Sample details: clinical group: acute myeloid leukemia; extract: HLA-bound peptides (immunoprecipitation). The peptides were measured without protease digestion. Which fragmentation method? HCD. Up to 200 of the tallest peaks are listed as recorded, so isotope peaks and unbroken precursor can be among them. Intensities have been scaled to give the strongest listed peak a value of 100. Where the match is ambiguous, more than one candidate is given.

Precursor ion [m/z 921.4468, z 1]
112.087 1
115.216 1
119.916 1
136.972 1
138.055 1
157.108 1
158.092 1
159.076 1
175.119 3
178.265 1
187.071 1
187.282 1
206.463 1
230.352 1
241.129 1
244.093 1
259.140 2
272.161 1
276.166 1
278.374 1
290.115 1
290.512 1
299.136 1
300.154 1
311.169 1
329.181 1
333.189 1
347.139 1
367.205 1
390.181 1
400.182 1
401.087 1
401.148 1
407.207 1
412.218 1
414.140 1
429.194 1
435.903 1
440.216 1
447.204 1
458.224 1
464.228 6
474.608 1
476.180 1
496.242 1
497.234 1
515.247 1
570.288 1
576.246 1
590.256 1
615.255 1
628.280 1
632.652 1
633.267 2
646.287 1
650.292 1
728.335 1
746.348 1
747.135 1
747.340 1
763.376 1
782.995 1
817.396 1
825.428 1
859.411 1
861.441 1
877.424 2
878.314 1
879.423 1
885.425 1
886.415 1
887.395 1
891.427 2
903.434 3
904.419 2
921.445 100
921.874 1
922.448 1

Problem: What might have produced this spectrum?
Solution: SAIGEGMTR
Reliability: high, 99%

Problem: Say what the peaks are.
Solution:
| m/z | ion |
|---|---|
| 112.087 | imm. R-NH3 |
| 157.108 | y1-H2O+ |
| 159.076 | b2+ |
| 175.119 | y1+ |
| 187.071 | internal-GE |
| 244.093 | internal-GEG |
| 272.161 | b3+ |
| 276.166 | y2+ |
| 290.115 | internal-GMT |
| 300.154 | internal-IGE |
| 311.169 | b4-H2O+ |
| 329.181 | b4+ |
| 407.207 | y3+ |
| 440.216 | b5-H2O+ |
| 447.204 | y4-NH3+ |
| 458.224 | b5+ |
| 464.228 | y4+ |
| 497.234 | b6-H2O+ |
| 515.247 | b6+ |
| 576.246 | y5-NH3+ |
| 628.280 | b7-H2O+ |
| 633.267 | y6-NH3+ |
| 646.287 | b7+ |
| 650.292 | y6+ |
| 746.348 | y7-NH3+ |
| 747.340 | b8+ |
| 763.376 | y7+ |
| 903.434 | precursor-H2O+ |
| 904.419 | precursor-NH3+ |
| 921.445 | precursor+ |
| 922.448 | precursor+ isotope |